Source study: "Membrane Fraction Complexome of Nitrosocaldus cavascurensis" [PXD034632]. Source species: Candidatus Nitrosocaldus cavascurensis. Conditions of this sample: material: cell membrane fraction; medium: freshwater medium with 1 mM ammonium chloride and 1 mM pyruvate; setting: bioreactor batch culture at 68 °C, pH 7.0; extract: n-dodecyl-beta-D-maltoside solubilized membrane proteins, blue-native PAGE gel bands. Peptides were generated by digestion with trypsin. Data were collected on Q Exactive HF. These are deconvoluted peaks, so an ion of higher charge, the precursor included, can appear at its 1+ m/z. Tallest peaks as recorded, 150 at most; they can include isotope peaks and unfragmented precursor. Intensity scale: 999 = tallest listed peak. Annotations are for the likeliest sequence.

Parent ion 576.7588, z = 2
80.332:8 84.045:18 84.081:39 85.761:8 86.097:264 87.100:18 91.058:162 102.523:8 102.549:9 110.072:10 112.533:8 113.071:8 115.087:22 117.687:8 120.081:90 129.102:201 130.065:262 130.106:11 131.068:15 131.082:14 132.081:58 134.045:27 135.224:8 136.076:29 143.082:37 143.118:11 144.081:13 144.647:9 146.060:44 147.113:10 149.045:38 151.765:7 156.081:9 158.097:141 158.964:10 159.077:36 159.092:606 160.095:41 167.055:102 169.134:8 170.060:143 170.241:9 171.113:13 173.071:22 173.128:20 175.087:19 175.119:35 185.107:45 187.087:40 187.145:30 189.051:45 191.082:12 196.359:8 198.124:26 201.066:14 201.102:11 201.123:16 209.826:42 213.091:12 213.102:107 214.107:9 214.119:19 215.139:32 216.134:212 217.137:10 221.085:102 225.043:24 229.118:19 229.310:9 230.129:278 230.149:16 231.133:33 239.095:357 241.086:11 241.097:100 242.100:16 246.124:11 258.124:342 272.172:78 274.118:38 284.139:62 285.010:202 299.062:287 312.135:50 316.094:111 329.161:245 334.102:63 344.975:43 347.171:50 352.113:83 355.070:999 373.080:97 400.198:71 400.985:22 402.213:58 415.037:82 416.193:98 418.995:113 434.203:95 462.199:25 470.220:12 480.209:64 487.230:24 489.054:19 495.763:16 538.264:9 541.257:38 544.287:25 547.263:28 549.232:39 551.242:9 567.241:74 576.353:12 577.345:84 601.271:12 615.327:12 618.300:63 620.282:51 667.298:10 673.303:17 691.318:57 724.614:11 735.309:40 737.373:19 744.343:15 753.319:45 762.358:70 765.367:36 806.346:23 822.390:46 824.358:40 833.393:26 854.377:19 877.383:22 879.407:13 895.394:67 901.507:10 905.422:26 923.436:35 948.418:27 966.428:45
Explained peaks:
Imm-K-NH3 84.081
y1 134.045
Imm-W 159.092
Imm-W isotope 160.095
int AAA 214.119
a2 230.129
a2 isotope 231.133
b2 258.124
b3 329.161
y2-H2O 334.102
y2 352.113
b4 400.198
int WSK 402.213
int AAWS 416.193
int SKW(+31.99) 434.203
y3-H2O 462.199
y3 480.209
y4-H2O 549.232
y4 567.241
int WSKW(+31.99) 620.282
b6 673.303
y5-H2O 735.309
y5 753.319
y6-H2O 806.346
y6 824.358
y7-H2O 877.383
y7 895.394
y8-H2O 948.418
y8 966.428
Assignment: WAAAWSKW(+31.99)D, 90%
Modified residues: dioxidation on W8; Formula: C55H69N13O15; Monoisotopic mass: 1151.5036 Da; Explained intensity: 30%; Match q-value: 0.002; Species: Candidatus Nitrosocaldus; Neutral mass: 1151.503 Da; Order not fixed by the main ion series: none